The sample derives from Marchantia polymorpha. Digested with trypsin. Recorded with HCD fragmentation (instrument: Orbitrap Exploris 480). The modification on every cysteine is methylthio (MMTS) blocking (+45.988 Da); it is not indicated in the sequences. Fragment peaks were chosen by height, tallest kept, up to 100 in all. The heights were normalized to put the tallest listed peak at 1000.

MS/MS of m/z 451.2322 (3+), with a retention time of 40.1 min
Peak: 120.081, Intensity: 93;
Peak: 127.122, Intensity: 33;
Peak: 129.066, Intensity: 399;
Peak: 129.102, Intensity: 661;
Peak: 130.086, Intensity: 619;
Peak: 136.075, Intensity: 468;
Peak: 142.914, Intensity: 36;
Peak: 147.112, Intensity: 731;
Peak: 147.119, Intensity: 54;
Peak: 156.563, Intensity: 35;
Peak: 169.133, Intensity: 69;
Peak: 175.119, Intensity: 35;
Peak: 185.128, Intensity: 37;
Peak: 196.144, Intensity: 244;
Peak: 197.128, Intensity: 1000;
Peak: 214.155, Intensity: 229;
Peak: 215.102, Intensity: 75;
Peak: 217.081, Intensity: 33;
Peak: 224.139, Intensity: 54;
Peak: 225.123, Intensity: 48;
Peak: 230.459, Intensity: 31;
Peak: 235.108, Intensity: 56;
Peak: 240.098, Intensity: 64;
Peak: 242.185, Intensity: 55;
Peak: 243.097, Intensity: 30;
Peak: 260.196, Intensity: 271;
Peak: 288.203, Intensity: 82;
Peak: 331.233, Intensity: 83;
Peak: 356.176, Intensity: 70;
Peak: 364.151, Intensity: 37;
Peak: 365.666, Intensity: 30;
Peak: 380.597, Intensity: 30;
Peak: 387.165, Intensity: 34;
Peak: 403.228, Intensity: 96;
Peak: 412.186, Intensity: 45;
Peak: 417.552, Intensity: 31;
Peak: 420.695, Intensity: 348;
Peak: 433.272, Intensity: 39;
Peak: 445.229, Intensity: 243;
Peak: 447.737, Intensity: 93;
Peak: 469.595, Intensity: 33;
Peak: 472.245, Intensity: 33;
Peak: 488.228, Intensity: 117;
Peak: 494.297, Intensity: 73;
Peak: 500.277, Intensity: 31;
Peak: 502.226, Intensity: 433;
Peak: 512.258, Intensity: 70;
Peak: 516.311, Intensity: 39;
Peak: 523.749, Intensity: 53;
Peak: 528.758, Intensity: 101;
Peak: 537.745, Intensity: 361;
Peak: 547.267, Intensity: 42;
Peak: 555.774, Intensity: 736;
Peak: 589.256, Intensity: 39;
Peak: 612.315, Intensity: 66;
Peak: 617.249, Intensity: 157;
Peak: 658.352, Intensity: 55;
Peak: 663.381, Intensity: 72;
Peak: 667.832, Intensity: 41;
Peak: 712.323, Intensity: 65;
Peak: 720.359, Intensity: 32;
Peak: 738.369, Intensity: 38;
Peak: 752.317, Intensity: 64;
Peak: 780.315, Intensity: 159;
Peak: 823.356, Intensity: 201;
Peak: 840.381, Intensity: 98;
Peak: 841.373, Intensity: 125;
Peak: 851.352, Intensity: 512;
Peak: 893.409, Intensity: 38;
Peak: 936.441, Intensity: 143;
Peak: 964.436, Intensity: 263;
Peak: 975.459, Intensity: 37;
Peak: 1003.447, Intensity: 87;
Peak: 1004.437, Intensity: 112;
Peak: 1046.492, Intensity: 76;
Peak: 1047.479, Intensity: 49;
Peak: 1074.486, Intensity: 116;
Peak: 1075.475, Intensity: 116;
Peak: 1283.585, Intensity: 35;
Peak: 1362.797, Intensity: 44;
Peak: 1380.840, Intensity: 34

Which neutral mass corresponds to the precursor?
1350.675 Da [(m/z − 1.00728) × 3].

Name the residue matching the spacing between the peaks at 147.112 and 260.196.
The separation is 113.084, consistent with leucine or isoleucine (L/I) at residue mass 113.084.

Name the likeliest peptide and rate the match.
{"QISERDEYALK": 0.99}

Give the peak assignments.
y1-18 129.102 | y1-17 130.086 | immonium Y 136.075 | y1 147.112 | int(AL) 185.128 | a2 214.155 | int(SE) 217.081 | b2-18 224.139 | b2-17 225.123 | int(YA) 235.108 | y2-18 242.185 | y2 260.196 | y3 331.233 | b6-18^2 356.176 | int(EYA) 364.151 | b7-18^2 420.695 | precursor-18^3 445.229 | y7^2 447.737 | y4 494.297 | b8-18^2 502.226 | y8^2 512.258 | b9-18^2 537.745 | y9^2 555.774 | y10^2 612.315 | b6-17 712.323 | y6-18 720.359 | y6 738.369 | b7-18 840.381 | b7-17 841.373 | b8-18 1003.447 | b8-17 1004.437 | b9-18 1074.486 | b9-17 1075.475